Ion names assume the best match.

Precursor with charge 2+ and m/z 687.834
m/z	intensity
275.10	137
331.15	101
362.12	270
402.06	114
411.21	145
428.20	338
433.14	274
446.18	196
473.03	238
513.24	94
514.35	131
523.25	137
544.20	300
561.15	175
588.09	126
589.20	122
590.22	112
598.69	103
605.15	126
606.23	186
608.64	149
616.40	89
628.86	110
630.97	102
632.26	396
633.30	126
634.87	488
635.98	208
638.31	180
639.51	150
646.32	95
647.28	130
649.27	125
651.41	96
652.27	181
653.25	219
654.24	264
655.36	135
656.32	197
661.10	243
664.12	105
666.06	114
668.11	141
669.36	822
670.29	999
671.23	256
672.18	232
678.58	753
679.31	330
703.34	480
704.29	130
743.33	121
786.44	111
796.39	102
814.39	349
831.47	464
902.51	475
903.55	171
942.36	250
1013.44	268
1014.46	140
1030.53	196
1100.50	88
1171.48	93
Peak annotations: y3 (275.10), y4 (362.12), y5 (433.14), y6 (561.15), y7 (632.26), y8 (703.34), y9 (831.47), y10 (902.51), y11 (1030.53), y14(2+) (652.27), b5 (473.03), b6 (544.20), b8 (743.33), b9 (814.39), b10 (942.36), b11 (1013.44), b12 (1100.50), b13 (1171.48), b7-18 (654.24), b9-18 (796.39), precursor-18(2+) (678.58), y7 isotope (633.30), b7-18 isotope (655.36), y8 isotope (704.29), y10 isotope (903.55), b11 isotope (1014.46)
Candidate: ASDAQAQAAQASAGK 0.99
Modifications: none | Chemical formula: C54H91N19O23 | Calculated monoisotopic mass: 1373.6535 Da | Precursor neutral mass: 1373.653 Da | Stretches of unproven order: S2-A4, G14-K15

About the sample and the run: The protease used was trypsin. Precursor fragmentation: CID. Fragment m/z values are accurate only to about 0.5.